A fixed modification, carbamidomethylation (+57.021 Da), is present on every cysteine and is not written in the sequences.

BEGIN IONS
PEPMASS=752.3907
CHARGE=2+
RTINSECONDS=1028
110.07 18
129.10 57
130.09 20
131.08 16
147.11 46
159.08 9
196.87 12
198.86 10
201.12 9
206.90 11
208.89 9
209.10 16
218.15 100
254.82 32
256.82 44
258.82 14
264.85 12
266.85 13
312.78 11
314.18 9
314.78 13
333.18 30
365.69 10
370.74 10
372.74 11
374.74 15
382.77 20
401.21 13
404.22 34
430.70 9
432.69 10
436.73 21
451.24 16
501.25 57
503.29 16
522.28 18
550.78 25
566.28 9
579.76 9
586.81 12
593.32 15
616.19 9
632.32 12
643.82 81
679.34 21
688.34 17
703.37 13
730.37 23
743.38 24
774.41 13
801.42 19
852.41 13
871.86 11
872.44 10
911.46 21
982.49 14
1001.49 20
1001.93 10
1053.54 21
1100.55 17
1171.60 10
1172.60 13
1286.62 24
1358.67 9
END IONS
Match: KGGAHAAHAAEVADAK - 0.99
Modifications: none; Source protein: Small ribosomal subunit protein eS8 (RPS8A, Q59T44); Neutral mass: 1502.767 Da
Assigned peaks: 147.11 y1+, 218.15 y2+, 333.18 y3+, 404.22 y4+, 503.29 y5+, 632.32 y6+, 703.37 y7+, 774.41 y8+, 911.46 y9+, 982.49 y10+, 1053.54 y11+, 688.34 y15++, 314.18 b4+, 451.24 b5+, 522.28 b6+, 593.32 b7+, 730.37 b8+, 365.69 b8++, 801.42 b9+, 401.21 b9++, 872.44 b10+, 436.73 b10++, 1001.49 b11+, 501.25 b11++, 1100.55 b12+, 550.78 b12++, 1171.60 b13+, 1286.62 b14+, 643.82 b14++, 679.34 b15++, 129.10 y1-H2O+, 130.09 y1-NH3+, 201.12 y2-NH3+, 1172.60 y12-H2O+, 586.81 y12-H2O++, 1358.67 y15-NH3+, 743.38 p-H2O++, 209.10 AH internal, 110.07 Imm-H

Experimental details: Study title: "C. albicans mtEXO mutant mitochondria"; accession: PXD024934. The sample analysed here came from Candida albicans. Experimental condition: material: isolated mitochondria; extract: FASP trypsin digest. Protein cleavage by trypsin. MS2 spectra: HCD, acquired on LTQ Orbitrap Elite.